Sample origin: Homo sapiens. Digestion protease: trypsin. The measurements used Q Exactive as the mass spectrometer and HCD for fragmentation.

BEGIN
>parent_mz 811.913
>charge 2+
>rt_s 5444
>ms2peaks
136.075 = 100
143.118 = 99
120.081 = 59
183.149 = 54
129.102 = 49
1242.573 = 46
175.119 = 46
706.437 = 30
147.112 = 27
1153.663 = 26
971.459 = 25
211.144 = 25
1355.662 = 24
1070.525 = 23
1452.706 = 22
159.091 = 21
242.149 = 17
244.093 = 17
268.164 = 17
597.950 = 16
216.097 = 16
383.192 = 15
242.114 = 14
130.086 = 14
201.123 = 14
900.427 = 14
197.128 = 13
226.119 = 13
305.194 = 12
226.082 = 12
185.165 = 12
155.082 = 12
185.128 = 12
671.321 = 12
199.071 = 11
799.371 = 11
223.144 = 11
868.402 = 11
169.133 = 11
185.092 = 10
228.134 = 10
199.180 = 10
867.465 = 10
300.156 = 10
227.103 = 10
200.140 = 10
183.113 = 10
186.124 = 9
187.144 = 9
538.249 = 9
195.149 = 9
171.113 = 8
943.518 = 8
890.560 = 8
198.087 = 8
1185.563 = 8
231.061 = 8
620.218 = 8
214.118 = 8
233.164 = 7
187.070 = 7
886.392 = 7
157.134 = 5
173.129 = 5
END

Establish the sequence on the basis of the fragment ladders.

A precursor at m/z 811.913 with charge 2+ means a neutral mass of 1621.811 Da.

y series | from C-terminus | start H2O + H+ (19.018):
y1 175.119: +156.101 = R
y(n) 671.321: +496.202 = unidentified residues
y(n) 799.371: +128.050 = Q
y(n) 900.427: +101.056 = T
y(n) 971.459: +71.032 = A
y(n) 1070.525: +99.066 = V
y(n) 1185.563: +115.038 = D
y(n) 1242.573: +57.010 = G
y(n) 1355.662: +113.089 = L/I
y(n) 1452.706: +97.044 = P
Step from the last y ion to MH+: 170.11 = L/I with the terminal +57.02

b series | from N-terminus | start H+ (1.007):
b1 171.113: +170.106 = L/I with the terminal +57.02
b2 268.164: +97.051 = P

Putting the steps together: (+57.02)-LPLGDVATQ[gap 496.202]R. This is not a full sequence. I and L are not distinguished.

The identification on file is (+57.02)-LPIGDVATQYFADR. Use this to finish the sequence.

- YFAD: calculated 496.196, observed 496.202
Calculated mass 1621.810 Da; observed 1621.811 Da.

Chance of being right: 0.85
Peak assignments: 175.12 -> y1, 671.32 -> y5, 799.37 -> y6, 900.43 -> y7, 971.46 -> y8, 1070.53 -> y9, 1185.56 -> y10, 1242.57 -> y11, 1355.66 -> y12, 1452.71 -> y13, 171.11 -> b1, 268.16 -> b2, 143.12 -> a1, 183.15 -> internal-PI-CO, 187.07 -> internal-AD, 211.14 -> internal-PI, 383.19 -> internal-PIGD, 120.08 -> F immonium, 136.08 -> Y immonium